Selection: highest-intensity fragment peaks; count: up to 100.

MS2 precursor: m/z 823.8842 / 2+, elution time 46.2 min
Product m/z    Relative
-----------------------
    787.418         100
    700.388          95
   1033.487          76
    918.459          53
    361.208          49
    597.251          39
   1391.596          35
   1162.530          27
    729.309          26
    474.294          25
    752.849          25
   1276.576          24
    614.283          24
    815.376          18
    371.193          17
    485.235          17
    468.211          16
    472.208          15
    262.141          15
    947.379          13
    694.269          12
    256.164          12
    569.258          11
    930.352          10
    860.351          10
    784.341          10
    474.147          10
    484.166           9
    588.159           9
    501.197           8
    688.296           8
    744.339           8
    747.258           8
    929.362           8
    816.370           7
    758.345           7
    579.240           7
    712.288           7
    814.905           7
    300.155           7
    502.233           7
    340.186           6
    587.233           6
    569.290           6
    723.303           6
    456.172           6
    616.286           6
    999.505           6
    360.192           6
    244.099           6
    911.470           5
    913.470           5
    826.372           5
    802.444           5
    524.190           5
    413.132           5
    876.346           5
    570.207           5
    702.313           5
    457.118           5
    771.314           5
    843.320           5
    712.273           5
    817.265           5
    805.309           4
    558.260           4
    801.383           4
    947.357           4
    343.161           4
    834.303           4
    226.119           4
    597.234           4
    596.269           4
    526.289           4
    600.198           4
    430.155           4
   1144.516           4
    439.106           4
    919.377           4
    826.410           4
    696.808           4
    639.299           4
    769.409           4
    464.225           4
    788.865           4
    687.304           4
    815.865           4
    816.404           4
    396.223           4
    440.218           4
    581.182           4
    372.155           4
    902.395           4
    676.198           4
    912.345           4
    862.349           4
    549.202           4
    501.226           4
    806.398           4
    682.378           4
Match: AAIDNEDMSPEIVDK, 0.99
Elemental formula: C68H111N17O28S | Calculated monoisotopic mass: 1645.7505 Da | Precursor mass error: +2.0 ppm | Explained intensity: 70% | Bonds covered: 11 of 14 | Neutral mass: 1645.754 Da | Stretches of unproven order: P10-E11, D14-K15
Annotation: b3 at 256.164, y2 at 262.141, internal AID at 300.155, internal PEI at 340.186, internal IDN at 343.161, y3 at 361.208, b4 at 371.193, b5-17 at 468.211, internal IDNE at 472.208, internal DNED at 474.147, y4 at 474.294, b5 at 485.235, b6-18 at 596.269, b6-17 at 597.251, b6 at 614.283, y6-18 at 682.378, y12-18^2+ at 687.304, y6 at 700.388, b7-17 at 712.273, b7 at 729.309, y13-17^2+ at 744.339, y13^2+ at 752.849, y7-18 at 769.409, y7 at 787.418, precursor-17^2+ at 815.376, b8-17 at 843.320, b8 at 860.351, y8 at 918.459, b9-18 at 929.362, b9-17 at 930.352, b9 at 947.379, y9 at 1033.487, y10-18 at 1144.516, y10 at 1162.530, y11 at 1276.576, y12 at 1391.596

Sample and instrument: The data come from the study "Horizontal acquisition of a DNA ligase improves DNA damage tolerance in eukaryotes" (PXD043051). organism=Adineta vaga. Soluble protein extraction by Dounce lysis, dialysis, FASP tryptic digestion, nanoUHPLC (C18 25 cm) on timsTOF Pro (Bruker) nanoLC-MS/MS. Recorded for this sample: material: whole animal soluble protein extract. Digested with trypsin. Instrument: timsTOF Pro.